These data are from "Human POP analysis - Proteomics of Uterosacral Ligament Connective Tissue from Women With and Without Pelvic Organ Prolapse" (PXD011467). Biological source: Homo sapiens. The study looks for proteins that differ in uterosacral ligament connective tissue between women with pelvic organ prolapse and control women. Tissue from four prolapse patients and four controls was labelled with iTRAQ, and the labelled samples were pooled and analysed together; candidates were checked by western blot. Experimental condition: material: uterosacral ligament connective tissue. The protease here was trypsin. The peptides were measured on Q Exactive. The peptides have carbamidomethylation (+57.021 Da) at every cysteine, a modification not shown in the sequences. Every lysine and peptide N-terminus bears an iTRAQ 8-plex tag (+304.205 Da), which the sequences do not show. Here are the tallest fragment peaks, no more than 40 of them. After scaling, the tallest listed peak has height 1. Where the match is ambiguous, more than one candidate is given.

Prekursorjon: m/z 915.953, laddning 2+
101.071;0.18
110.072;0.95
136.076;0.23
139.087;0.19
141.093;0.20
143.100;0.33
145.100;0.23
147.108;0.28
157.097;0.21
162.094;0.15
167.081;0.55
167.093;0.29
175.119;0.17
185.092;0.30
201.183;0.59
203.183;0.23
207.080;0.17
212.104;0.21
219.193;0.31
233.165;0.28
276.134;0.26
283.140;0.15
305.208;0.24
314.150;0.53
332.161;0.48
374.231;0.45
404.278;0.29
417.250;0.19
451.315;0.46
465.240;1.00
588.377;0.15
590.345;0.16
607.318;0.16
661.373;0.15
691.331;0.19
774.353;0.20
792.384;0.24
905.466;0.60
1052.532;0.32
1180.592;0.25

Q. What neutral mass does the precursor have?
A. Take the m/z, subtract 1.00728, multiply what remains by 2, and you get 1829.891 Da.

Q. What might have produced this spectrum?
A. CPETLFQPSFIGM (prob. 99%)

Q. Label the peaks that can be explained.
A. 101.07 immonium Q | 207.08 y2 | 314.15 internal PSF-H2O | 332.16 internal PSF | 465.24 b1 | 691.33 b3 | 792.38 b4 | 905.47 b5 | 1052.53 b6 | 1180.59 b7

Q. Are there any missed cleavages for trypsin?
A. Missed cleavages: none.